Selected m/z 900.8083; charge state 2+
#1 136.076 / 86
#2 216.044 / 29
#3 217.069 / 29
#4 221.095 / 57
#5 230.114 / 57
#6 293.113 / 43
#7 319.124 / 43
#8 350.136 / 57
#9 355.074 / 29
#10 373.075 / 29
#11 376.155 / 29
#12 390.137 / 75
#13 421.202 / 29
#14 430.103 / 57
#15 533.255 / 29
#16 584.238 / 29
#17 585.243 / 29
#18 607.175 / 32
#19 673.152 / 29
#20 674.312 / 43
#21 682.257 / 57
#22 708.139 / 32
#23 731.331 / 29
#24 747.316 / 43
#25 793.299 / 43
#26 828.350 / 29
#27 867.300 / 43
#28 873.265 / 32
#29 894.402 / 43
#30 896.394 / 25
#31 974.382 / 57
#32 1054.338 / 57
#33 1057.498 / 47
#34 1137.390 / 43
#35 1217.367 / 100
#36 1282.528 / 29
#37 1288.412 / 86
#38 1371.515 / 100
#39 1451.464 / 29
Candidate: YGEYAYY[+79.9663]EYEY[+79.9663]K
Confidence: 80%
Alternative assignments: YGEYAYY[+79.9663]EY[+79.9663]EYK (prob. 15%)
Positional isomers that this scan does not fully resolve.
Peak assignments (first sequence):
136.076  imm(Y)
216.044  imm(Y(ph))
221.095  b2+
350.136  b3+
390.137  y2+
584.238  b5+
682.257  y4+
1054.338  y6+
1217.367  y7+
1288.412  y8+
1451.464  y9+

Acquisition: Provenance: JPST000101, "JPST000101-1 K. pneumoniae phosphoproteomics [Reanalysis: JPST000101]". organism=Klebsiella pneumoniae. Phosphoproteomics of bacteria using a phosphopeptide enrichment protocol designed to identify over 1000 phosphopeptides from a single bacterial sample, used to define serine/threonine phosphorylation motifs. Bacterial proteins digested, phosphopeptides enriched, analysed by LC-MS/MS on a TripleTOF 5600. Experimental condition: extract: phosphopeptide enrichment. Enzyme: trypsin. Acquired on TripleTOF 5600.